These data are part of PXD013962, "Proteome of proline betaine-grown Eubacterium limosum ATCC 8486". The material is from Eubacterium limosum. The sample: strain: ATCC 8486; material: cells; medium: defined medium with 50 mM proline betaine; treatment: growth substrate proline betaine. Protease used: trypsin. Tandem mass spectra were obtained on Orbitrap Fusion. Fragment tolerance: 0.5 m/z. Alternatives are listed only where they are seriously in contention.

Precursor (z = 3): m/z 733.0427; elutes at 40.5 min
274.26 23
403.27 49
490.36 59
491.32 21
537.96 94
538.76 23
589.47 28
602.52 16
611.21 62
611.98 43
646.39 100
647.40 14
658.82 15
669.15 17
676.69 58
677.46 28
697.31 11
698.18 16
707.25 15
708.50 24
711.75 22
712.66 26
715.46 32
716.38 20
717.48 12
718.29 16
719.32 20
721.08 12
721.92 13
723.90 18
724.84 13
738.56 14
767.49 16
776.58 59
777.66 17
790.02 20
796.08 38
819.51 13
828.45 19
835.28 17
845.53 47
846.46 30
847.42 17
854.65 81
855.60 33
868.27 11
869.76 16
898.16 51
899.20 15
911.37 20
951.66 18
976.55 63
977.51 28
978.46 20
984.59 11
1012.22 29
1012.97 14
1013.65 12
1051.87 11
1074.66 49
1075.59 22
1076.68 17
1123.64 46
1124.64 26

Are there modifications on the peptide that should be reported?
No.

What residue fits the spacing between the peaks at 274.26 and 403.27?
Subtraction gives 129.01, which matches the residue mass of glutamate (E) (129.04).

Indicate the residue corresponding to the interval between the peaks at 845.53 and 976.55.
They sit 131.02 apart, and that matches methionine (M) (residue mass 131.04).

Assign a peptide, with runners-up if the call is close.
ASAFGNALIMFPMISGVSEVR
Confidence: 0.99

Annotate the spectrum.
274.26 y2, 403.27 y3, 490.36 y4, 491.32 y4 iso1, 537.96 y10²⁺, 589.47 y5, 611.21 b12²⁺ or y11²⁺, 646.39 y6, 647.40 y6 iso1, 676.69 b13²⁺ or y12²⁺, 715.46 y7-H2O or b8-NH3, 767.49 b15-H2O²⁺, 776.58 b15²⁺, 790.02 y14²⁺, 796.08 b16-H2O²⁺, 828.45 b9-NH3 or y8-H2O, 845.53 b9, 854.65 b17²⁺, 898.16 b18²⁺, 911.37 y17²⁺, 976.55 b10, 984.59 y18²⁺, 1012.22 b20²⁺, 1074.66 y10, 1075.59 y10 iso1, 1123.64 b11, 1124.64 b11 iso1

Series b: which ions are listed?
b9, b10, b11, b15, b17, b18 and b20.

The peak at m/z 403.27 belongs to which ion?
The peak at m/z 403.27 is assigned to y3, which represents the last 3 residues (EVR), charge 1+.

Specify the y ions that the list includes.
y2, y3, y4, y5, y6, y10, y14, y17 and y18.

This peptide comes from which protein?
Phosphoenolpyruvate-protein phosphotransferase (ptsP, A0AAC9QV29), residues 379 to 399 (not unique: other genes encoding it, 1).